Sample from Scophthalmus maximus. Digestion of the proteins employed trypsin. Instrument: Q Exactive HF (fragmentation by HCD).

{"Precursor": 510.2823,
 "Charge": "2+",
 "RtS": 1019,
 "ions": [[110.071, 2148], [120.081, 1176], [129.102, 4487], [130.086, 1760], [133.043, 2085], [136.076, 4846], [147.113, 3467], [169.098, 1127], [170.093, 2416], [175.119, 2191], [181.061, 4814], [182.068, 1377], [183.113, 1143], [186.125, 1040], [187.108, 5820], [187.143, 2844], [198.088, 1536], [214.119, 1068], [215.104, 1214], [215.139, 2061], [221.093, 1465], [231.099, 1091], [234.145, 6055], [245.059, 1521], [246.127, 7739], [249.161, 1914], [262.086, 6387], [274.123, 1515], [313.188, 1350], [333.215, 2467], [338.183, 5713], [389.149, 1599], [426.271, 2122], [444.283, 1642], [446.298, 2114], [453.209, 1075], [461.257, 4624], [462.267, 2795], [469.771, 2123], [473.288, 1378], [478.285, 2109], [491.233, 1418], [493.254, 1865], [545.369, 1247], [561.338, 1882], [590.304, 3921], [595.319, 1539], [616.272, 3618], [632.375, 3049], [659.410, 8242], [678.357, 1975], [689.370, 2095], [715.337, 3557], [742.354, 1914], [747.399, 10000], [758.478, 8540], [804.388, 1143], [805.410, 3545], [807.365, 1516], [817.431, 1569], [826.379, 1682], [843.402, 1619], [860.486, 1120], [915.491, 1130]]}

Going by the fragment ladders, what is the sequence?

With m/z 510.2823 and charge 2+, the precursor has a neutral mass of 1018.550 Da.

y-ion series, C-terminus onward, starting at 19.018 (water plus a proton):
y1 147.113: +128.095 = K
y2 234.145: +87.032 = S
y3 333.215: +99.070 = V
y4 446.298: +113.083 = L/I
y5 545.369: +99.071 = V
y6 659.410: +114.041 = N
y7 758.478: +99.068 = V
From: last y ion; to: whole peptide (MH+); difference: 261.08 = a gap that fits C(+57.02) + T, or M(+15.99) + N (order open)

Combined: [261.08 Da]VNVLVSK. These steps give only the mass of each gap. Each L may be isoleucine.

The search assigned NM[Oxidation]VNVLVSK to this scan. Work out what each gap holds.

NM[Oxidation] weighs 261.078, for the gap of 261.08.
The peptide's calculated mass is 1018.548 Da.

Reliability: 99%
Assignments:
- y7, 758.478
- y6, 659.410
- b2, 262.086
- y2, 234.145
- y1-H2O, 129.102
- y1, 147.113
- y3, 333.215
- int VNVL, 426.271
- y4, 446.298
- precursor-CH4SO²⁺, 478.285
- y4-NH3²⁺, 215.139
- y1-NH3, 130.086
- b2-CH4SO, 198.088
- b2-NH3, 245.059
- int VNV, 313.188
- y5, 545.369